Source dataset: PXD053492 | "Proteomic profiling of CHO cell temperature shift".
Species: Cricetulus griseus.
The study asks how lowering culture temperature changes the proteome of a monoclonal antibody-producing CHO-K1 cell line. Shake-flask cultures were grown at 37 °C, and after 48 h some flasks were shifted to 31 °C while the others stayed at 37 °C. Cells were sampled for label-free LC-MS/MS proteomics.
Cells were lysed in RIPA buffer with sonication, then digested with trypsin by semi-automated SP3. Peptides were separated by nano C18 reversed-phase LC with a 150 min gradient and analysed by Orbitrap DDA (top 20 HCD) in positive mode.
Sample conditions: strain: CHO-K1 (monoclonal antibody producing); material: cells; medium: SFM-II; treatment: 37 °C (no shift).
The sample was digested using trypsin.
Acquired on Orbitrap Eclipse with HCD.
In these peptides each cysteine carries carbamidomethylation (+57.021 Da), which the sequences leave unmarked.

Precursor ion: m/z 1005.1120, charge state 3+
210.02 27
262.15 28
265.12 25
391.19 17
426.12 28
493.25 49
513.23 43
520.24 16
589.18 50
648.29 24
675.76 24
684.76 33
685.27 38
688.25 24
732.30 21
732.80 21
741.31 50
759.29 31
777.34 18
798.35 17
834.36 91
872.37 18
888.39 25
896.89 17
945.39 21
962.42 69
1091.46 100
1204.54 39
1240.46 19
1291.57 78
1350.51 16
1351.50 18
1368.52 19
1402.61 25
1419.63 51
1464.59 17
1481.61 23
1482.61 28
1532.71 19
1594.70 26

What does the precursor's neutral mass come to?
A neutral mass of 3012.314 Da follows from (m/z − 1.00728) × 3.

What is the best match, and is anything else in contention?
EYGSCSQHYQQLLQSLEQGEQEESR
Confidence: near certain, 99%

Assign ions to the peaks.
262.15 → y2
391.19 → y3
520.24 → y4
648.29 → y5
777.34 → y6
834.36 → y7
962.42 → y8
1091.46 → y9
1204.54 → y10
1291.57 → y11
1419.63 → y12
1532.71 → y13
1240.46 → b10
1368.52 → b11
684.76 → b11 2+
1481.61 → b12
741.31 → b12 2+
1594.70 → b13
945.39 → y8-NH3
1402.61 → y12-NH3
1350.51 → b11-H2O
1351.50 → b11-NH3
675.76 → b11-H2O 2+
1464.59 → b12-NH3
732.30 → b12-H2O 2+
732.80 → b12-NH3 2+
265.12 → a2
685.27 → b11 2+ iso1
1482.61 → b12 iso1

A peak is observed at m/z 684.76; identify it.
The peak at m/z 684.76 is assigned to b11 2+, which represents the first 11 residues (EYGSCSQHYQQ), charge 2+.

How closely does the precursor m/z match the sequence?
The m/z should be 1005.1125 in theory, so the error is -0.5 ppm.

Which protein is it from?
Plectin (LOC113834516, A0A8C2MMF7), residues 1102 to 1126.